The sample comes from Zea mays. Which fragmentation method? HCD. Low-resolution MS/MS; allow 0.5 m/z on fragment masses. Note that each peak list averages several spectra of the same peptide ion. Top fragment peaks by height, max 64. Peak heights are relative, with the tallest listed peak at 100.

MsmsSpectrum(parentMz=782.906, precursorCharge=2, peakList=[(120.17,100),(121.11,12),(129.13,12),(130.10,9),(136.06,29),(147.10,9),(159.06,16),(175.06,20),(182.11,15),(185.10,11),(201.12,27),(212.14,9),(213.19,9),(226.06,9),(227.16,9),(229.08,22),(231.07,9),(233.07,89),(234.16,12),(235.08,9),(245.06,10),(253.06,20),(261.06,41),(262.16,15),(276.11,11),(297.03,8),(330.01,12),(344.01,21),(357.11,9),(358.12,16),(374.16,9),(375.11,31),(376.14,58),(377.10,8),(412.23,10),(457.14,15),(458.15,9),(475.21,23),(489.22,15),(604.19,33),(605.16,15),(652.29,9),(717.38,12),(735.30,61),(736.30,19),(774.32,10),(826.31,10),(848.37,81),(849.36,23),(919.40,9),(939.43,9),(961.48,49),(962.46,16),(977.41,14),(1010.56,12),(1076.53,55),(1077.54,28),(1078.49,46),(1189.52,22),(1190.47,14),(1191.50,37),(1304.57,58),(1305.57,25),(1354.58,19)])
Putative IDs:
#1 FLDLDILMENVSR (high)
Mods: none
Chemical formula: C69H113N17O22S
Monoisotopic mass: 1563.7967 Da
Bond coverage: 8 of 12
Fragment matches:
233.07	a2
848.37	y7
735.30	y6
376.14	b3
1304.57	y11
1076.53	y9
961.48	y8
261.06	b2
604.19	y5 or b5
1077.54	y9 M+1
1305.57	y11 M+1
849.36	y7 M+1
475.21	y4
1189.52	y10
175.06	y1
736.30	y6 M+1
962.46	y8 M+1
358.12	b3-H2O
489.22	b4
1190.47	y10 M+1
717.38	b6
245.06	y2-NH3
377.10	b3 M+1